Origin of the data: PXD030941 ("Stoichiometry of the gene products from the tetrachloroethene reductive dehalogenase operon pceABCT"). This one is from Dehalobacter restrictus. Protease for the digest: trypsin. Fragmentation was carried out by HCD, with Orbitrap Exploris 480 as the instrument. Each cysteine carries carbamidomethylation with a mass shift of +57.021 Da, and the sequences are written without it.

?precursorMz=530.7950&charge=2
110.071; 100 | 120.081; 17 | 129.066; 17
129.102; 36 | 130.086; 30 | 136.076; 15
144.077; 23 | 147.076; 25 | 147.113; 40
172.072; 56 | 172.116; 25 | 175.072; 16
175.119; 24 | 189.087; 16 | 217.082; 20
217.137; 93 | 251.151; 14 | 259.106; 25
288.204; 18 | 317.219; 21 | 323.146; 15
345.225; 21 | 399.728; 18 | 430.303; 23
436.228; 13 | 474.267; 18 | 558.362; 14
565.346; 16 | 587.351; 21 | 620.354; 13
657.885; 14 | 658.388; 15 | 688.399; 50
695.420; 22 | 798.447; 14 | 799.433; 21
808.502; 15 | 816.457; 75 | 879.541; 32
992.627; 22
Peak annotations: y1 at 175.119 | y2 at 288.204 | y3 at 345.225 | y4 at 474.267 | y5 at 587.351 | y6 at 688.399 | y7 at 816.457 | y7-H2O at 798.447 | y7-NH3 at 799.433 | y7-H2O^2 at 399.728 | a2 at 217.137
Match: MIQTLEGLR (high)
Theoretical neutral mass: 1059.5747 Da
Precursor mass error: +0.7 ppm
Intensity explained: 34%
Backbone bonds with an ion: 7 of 8
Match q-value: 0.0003
Protein match: Adenylosuccinate lyase (GQ588_05365, A0A857DIE7)
Taxon: Dehalobacter restrictus
Measured neutral mass: 1059.575 Da
Order not fixed by the main ion series: M1-I2